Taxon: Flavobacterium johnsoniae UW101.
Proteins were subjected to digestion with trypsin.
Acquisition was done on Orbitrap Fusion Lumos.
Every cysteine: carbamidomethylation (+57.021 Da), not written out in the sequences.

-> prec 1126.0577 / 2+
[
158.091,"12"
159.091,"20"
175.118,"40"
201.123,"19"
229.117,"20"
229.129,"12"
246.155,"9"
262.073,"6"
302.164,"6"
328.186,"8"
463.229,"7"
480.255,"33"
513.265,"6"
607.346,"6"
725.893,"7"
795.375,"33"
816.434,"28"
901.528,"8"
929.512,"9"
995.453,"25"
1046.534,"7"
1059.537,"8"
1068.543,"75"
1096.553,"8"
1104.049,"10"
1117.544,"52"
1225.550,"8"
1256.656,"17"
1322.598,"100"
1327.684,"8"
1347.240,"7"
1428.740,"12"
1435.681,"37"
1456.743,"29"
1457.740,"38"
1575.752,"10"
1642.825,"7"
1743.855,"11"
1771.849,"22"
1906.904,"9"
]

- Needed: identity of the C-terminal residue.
  Arginine, R.

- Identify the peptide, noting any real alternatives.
  DLVNAFRLPTEAEWEYAAR
ID confidence: 0.99
Runners-up: none

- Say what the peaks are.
  m/z 158.091: y1-NH3
m/z 159.091: immonium W
m/z 175.118: y1
m/z 201.123: a2
m/z 229.117: b2
m/z 229.129: y2-NH3
m/z 246.155: y2
m/z 328.186: b3
m/z 463.229: y4-NH3
m/z 480.255: y4
m/z 513.265: b5
m/z 795.375: y6
m/z 816.434: b7
m/z 901.528: a8
m/z 929.512: b8
m/z 995.453: y8
m/z 1059.537: y18-H2O++
m/z 1068.543: y18++
m/z 1117.544: parent-NH3++
m/z 1225.550: y10
m/z 1256.656: b11
m/z 1322.598: y11
m/z 1327.684: b12
m/z 1428.740: a13
m/z 1435.681: y12
m/z 1456.743: b13
m/z 1457.740: b13 isotope
m/z 1642.825: b14
m/z 1743.855: a15
m/z 1771.849: b15
m/z 1906.904: y16-NH3